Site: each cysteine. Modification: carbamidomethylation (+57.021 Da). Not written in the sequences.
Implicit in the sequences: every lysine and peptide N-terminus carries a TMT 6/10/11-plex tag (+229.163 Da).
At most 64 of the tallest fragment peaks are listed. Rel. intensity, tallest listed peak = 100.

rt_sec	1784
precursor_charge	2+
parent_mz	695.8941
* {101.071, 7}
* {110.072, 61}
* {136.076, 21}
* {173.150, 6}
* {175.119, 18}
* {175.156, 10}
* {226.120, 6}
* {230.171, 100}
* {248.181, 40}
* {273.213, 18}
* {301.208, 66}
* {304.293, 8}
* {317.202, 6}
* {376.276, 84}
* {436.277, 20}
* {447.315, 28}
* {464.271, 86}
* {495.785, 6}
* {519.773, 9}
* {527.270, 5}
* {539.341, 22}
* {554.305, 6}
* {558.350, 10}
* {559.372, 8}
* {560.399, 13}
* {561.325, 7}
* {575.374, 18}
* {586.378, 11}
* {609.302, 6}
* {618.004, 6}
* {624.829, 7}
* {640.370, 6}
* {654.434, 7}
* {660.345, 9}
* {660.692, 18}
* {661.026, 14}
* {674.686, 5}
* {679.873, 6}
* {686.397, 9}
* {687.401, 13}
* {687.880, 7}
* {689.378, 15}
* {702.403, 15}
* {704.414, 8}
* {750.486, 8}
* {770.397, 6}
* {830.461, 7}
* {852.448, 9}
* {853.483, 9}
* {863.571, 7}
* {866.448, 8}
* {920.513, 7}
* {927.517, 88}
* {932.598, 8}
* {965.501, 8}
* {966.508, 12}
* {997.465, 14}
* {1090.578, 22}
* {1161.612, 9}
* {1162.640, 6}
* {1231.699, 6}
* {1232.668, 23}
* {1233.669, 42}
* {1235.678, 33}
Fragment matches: 376.276 y1, 539.341 y2, 702.403 y3, 830.461 y4, 927.517 y5, 1090.578 y6, 301.208 b1, 464.271 b2, 561.325 b3, 689.378 b4, 852.448 b5, 273.213 a1, 436.277 a2, 226.120 internal-PQ, 101.071 Imm-Q, 136.076 Imm-Y, 230.171 intact tag
Putative IDs:
* AYPQYYK: 0.99
PTMs: only the fixed ones
Calculated monoisotopic mass: 1389.7698 Da
Precursor error: +2.7 ppm
Matched intensity: 50%
Precursor neutral mass: 1389.774 Da
Residues whose order the peaks leave open: none

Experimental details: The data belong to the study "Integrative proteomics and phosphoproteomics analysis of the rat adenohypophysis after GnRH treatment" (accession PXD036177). This sample is of Rattus norvegicus origin. Conditions of this sample: material: adenohypophysis; multiplexed conditions: negative control and GnRH (gonadorelin) treated. The proteins had been digested by trypsin. MS2 spectra: HCD, acquired on Q Exactive HF.